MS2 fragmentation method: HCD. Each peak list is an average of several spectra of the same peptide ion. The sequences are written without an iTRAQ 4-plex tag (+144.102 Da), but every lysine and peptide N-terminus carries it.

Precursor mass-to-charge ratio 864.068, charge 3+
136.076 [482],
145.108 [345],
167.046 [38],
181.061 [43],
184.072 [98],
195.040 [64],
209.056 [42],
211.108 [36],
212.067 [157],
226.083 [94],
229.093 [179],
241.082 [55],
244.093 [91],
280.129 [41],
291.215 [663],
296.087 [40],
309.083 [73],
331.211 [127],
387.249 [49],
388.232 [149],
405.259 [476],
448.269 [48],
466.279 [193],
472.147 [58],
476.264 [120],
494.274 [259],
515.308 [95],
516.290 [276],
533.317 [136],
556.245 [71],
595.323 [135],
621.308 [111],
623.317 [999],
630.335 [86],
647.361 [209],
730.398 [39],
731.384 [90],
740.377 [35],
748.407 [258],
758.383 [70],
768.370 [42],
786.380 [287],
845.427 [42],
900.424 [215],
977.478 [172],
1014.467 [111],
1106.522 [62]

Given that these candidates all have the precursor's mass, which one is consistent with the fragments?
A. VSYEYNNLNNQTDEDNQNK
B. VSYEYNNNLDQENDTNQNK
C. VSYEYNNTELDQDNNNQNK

Option: B; peptide: VSYEYNNNLDQENDTNQNK.

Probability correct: 99%
Fragment matches: imm Y 136.076, tag ion 145.108, int(NN) 229.093, int(DQ) 244.093, y(1) 291.215, b(2) 331.211, y(2)-H2O 387.249, y(2)-NH3 388.232, y(2) 405.259, a(3) 466.279, b(3)-H2O 476.264, b(3) 494.274, y(3)-H2O 515.308, y(3)-NH3 516.290, y(3) 533.317, a(4) 595.323, b(4) 623.317, y(4)-NH3 630.335, y(4) 647.361, y(5)-H2O 730.398, y(5)-NH3 731.384, y(5) 748.407, a(5) 758.383, b(5)-H2O 768.370, b(5) 786.380, y(6)-H2O 845.427, b(6) 900.424, y(7) 977.478, b(7) 1014.467, y(8) 1106.522